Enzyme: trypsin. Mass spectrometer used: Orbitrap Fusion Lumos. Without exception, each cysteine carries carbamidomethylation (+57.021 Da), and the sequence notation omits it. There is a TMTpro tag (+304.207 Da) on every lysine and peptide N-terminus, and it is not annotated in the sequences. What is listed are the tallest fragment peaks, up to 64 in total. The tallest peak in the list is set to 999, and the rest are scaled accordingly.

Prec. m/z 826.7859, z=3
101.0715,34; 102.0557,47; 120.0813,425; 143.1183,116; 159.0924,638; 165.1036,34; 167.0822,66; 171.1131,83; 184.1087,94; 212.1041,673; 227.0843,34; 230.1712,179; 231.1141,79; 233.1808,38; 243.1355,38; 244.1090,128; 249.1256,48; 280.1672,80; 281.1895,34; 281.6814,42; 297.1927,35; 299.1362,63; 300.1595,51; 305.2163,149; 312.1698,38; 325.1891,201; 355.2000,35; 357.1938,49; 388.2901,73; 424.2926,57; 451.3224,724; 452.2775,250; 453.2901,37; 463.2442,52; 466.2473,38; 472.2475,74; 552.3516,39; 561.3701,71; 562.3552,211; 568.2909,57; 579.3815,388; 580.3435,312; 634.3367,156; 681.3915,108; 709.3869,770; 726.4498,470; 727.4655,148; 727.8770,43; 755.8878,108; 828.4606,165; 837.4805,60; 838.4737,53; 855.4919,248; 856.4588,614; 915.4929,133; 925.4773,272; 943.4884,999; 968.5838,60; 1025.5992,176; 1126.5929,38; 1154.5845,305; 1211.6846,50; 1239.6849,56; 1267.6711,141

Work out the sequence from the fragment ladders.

The neutral mass calculated from the precursor m/z 826.7859 and charge 3+ is 2477.336 Da.

y ions, from the C-terminus, starting at water plus a proton (19.018):
y1 451.3224: +432.3046 = K(+304.21)
y2 579.3815: +128.0591 = Q
y3 726.4498: +147.0683 = F
y4 855.4919: +129.0421 = E
y5 968.5838: +113.0919 = L/I
y6 1025.5992: +57.0154 = G
y7 1211.6846: +186.0854 = W
Last y ion to MH+: 1266.66 = a gap (residues unknown)

Take a proton (1.007) as the start and read the b series from the N-terminus:
b2 580.3435: +579.3362 = possibly F + Q, after taking off the terminal +304.21 (order not shown)
b3 709.3869: +129.0434 = E
b4 856.4588: +147.0719 = F
b5 943.4884: +87.0296 = S
b7 1154.5845: +211.0961 = possibly N + P (order not shown)
b8 1267.6711: +113.0866 = L/I

Result: <579.3362>EFS<211.0961>LWGLEFQK, incomplete where a mass is shown. Leu and Ile weigh the same, so both are written L.

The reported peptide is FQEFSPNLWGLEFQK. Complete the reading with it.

(tmtpro)-FQ accounts for the 579.3362 gap (calc. 579.334).
PN accounts for the 211.0961 gap (calc. 211.096).
Whole peptide: calculated 2477.324 Da, measured 2477.336.

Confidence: 99%
Identified fragments: {"101.0715": "imm. Q", "102.0557": "imm. E", "120.0813": "imm. F", "143.1183": "int. GL-CO", "159.0924": "imm. W", "171.1131": "int. GL", "184.1087": "int. PN-CO", "212.1041": "int. PN", "243.1355": "int. LE", "244.1090": "int. WG", "281.6814": "y2-NH3++", "299.1362": "int. SPN", "305.2163": "cleaved tag", "325.1891": "int. PNL", "357.1938": "int. LWG", "424.2926": "a1+", "451.3224": "y1+", "552.3516": "a2+", "561.3701": "y2-H2O+", "562.3552": "y2-NH3+", "568.2909": "int. PNLWG", "579.3815": "y2+", "580.3435": "b2+", "681.3915": "a3+", "709.3869": "b3+", "726.4498": "y3+", "828.4606": "a4+", "837.4805": "y4-H2O+", "838.4737": "y4-NH3+", "855.4919": "y4+", "856.4588": "b4+", "915.4929": "a5+", "925.4773": "b5-H2O+", "943.4884": "b5+", "968.5838": "y5+", "1025.5992": "y6+", "1126.5929": "a7+", "1154.5845": "b7+", "1211.6846": "y7+", "1267.6711": "b8+"}